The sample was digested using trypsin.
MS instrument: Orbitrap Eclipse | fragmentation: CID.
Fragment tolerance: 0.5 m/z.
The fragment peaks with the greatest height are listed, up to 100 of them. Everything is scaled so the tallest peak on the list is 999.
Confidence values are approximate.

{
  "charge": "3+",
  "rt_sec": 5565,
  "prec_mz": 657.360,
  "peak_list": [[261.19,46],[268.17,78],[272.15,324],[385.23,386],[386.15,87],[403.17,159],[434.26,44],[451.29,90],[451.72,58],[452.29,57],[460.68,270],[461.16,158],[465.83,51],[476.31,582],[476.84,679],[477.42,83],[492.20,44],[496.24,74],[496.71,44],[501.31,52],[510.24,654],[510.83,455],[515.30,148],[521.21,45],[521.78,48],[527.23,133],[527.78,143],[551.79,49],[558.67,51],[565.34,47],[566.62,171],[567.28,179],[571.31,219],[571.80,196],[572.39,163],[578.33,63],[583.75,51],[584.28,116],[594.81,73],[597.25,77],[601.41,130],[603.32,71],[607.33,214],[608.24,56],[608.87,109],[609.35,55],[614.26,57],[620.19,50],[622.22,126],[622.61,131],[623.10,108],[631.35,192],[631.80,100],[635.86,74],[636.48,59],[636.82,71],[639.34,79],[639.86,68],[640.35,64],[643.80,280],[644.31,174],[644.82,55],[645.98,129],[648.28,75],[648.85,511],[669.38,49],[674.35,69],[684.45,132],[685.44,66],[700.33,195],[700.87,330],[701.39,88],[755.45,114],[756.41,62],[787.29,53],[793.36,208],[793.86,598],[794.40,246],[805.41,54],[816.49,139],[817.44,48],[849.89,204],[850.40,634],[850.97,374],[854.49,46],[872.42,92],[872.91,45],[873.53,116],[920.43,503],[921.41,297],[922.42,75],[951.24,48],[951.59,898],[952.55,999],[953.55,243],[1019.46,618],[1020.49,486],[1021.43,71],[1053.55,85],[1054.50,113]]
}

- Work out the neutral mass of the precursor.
  1969.058 Da = 3 × (m/z − 1.00728).

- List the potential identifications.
  (+304.21)-EEGGGADVPVALWLPR
Match confidence: 0.99

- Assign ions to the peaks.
  y2 at 272.15; y3 at 385.23; y3 13C at 386.15; b1 at 434.26; y8^2 at 476.31; b8^2 at 510.24; y4 at 571.31; b11^2 at 643.80; y5 at 684.45; y5 13C at 685.44; b12^2 at 700.87; y6 at 755.45; y6 13C at 756.41; b13^2 at 793.86; b6 at 805.41; b14^2 at 850.40; y7 at 854.49; b7 at 920.43; b7 13C at 921.41; y8 at 951.59; b8 at 1019.46; b8 13C at 1020.49